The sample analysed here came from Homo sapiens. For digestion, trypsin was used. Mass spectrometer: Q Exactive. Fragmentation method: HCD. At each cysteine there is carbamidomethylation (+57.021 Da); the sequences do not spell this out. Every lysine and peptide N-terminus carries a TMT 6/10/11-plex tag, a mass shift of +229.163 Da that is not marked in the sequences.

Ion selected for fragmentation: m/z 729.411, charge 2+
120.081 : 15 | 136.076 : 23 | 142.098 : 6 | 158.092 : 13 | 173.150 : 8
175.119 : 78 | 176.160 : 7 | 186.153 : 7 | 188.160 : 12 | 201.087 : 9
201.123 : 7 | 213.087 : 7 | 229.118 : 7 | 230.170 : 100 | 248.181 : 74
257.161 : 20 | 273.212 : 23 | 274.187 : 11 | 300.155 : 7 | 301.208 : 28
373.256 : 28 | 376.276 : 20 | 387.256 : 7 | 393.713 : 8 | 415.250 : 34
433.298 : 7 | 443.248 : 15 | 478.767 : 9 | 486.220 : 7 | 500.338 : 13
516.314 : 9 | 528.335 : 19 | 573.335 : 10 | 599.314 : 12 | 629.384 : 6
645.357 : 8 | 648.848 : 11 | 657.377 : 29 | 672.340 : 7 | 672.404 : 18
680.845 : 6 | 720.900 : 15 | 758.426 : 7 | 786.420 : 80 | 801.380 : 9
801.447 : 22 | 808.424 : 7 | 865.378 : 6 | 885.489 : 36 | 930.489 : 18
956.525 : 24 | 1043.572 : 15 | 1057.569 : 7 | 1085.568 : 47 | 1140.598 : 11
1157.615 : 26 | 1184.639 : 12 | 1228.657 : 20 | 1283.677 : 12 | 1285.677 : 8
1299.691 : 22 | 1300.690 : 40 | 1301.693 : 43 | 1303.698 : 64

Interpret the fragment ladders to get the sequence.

The precursor sits at m/z 729.411 with charge 2+, so the neutral mass is 1456.807 Da.

Beginning at water plus a proton (19.018), read the y ions from the C-terminus:
y1 175.119: +156.101 = R
y2 274.187: +99.068 = V
y3 373.256: +99.069 = V
y5 573.335: +200.079 = a gap consistent with A + E
y6 672.404: +99.069 = V
y7 801.447: +129.043 = E
y8 930.489: +129.042 = E
y9 1043.572: +113.083 = L/I
y10 1157.615: +114.043 = N
What remains between the final y ion and the whole peptide (MH+)? 300.20 = A with the terminal +229.16

b series, reading in from the N-terminus, initial value a proton (1.007):
b1 301.208: +300.201 = A with the terminal +229.16
b2 415.250: +114.042 = N
b3 528.335: +113.085 = L/I
b4 657.377: +129.042 = E
b5 786.420: +129.043 = E
b6 885.489: +99.069 = V
b7 956.525: +71.036 = A
b8 1085.568: +129.043 = E
b9 1184.639: +99.071 = V
MH+ minus water minus the last b ion: 255.17 = a gap consistent with R + V

Sequence matched: ANLEEVAEVVR (theoretical mass 1456.809 Da). These steps cannot tell L from I.

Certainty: very strong
Fragment assignments: 175.119 y1; 274.187 y2; 373.256 y3; 573.335 y5; 672.404 y6; 801.447 y7; 930.489 y8; 1043.572 y9; 1157.615 y10; 301.208 b1; 415.250 b2; 528.335 b3; 657.377 b4; 786.420 b5; 885.489 b6; 956.525 b7; 1085.568 b8; 1184.639 b9; 158.092 y1-NH3; 257.161 y2-NH3; 1140.598 y10-NH3; 273.212 a1; 387.256 a2; 500.338 a3; 629.384 a4; 758.426 a5; 1057.569 a8; 720.900 p-NH3(2+); 201.087 int AE; 201.123 int EV-CO; 229.118 int EV; 300.155 int EVA; 486.220 int NLEE; 230.170 intact tag